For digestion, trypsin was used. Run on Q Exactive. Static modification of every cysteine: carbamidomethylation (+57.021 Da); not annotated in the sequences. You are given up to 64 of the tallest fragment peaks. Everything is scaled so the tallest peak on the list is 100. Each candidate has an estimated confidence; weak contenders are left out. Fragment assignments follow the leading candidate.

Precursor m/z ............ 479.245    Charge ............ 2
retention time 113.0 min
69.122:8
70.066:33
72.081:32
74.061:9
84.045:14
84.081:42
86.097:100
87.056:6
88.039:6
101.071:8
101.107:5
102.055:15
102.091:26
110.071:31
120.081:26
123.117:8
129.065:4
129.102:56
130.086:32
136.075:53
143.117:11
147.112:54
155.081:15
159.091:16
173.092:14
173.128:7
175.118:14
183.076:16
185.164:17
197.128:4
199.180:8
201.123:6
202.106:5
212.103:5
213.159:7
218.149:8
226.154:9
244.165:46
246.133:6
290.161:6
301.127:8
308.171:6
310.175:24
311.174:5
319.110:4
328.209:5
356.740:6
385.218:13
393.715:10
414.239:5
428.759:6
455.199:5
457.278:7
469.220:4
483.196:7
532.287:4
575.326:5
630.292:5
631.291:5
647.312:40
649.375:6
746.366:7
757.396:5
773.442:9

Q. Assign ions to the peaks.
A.
70.066  Imm-P
72.081  Imm-V
84.045  Imm-E-H2O
84.081  Imm-K-NH3
87.056  Imm-N
101.107  Imm-K
102.055  a1+
129.102  y1-H2O+
130.086  y1-NH3+
147.112  y1+
159.091  Imm-W
173.092  a2+
183.076  b2-H2O+
226.154  y2-H2O+
244.165  y2+
301.127  int GGW
457.278  y4+
483.196  b5-H2O+
757.396  y7+

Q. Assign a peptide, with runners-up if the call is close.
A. EAGGWNVPK
P(correct): 0.99

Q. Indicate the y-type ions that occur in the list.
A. y1, y2, y4 and y7.

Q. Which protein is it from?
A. RNA helicase (ddx3xb, Q6PBB2), residues 104 to 112.